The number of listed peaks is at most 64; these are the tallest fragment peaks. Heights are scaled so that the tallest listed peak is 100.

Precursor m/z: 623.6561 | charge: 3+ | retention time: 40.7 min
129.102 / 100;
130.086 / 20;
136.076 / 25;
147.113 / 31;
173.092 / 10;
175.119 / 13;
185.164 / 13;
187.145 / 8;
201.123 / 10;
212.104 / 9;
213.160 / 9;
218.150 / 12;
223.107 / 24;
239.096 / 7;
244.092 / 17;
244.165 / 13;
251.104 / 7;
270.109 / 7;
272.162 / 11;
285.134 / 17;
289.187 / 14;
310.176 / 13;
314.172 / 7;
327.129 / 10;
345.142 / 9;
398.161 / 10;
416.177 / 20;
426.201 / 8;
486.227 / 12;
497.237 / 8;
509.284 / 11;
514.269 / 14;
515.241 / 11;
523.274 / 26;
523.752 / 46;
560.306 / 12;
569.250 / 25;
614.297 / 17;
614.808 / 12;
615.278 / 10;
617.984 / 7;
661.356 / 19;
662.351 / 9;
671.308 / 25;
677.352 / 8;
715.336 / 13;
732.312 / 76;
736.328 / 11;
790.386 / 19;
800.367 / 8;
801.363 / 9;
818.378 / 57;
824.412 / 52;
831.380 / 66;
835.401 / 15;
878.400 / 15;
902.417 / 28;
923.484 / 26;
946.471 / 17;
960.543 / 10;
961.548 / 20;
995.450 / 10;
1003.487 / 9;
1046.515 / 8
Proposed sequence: RAEEQGFKVYTAAEAAK
Posterior probability: 99%
Modified residues: none
Bond coverage: 10 of 16
Precursor neutral mass: 1867.946 Da
What each peak is: 129.102 y1-H2O+, 130.086 y1-NH3+, 136.076 imm. Y, 147.113 y1+, 201.123 y2-NH3+, 218.150 y2+, 272.162 y3-NH3+, 289.187 y3+, 486.227 b4+, 514.269 b9-H2O++, 523.274 b9++, 560.306 y6+, 617.984 precursor-NH3+++, 661.356 y7+, 671.308 b6+, 790.386 a7+, 800.367 b7-H2O+, 818.378 b7+, 824.412 y8+, 923.484 y9+, 946.471 b8+
Probable co-eluting peptide: AGDTAVYYC(+57.02)AR, 2+, precursor 623.78. Ions: 175.119 y1+, 244.092 b3+, 345.142 b4+, 416.177 b5+, 569.250 y4+, 732.312 y5+, 831.380 y6+, 902.417 y7+

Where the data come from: For digestion, trypsin was used.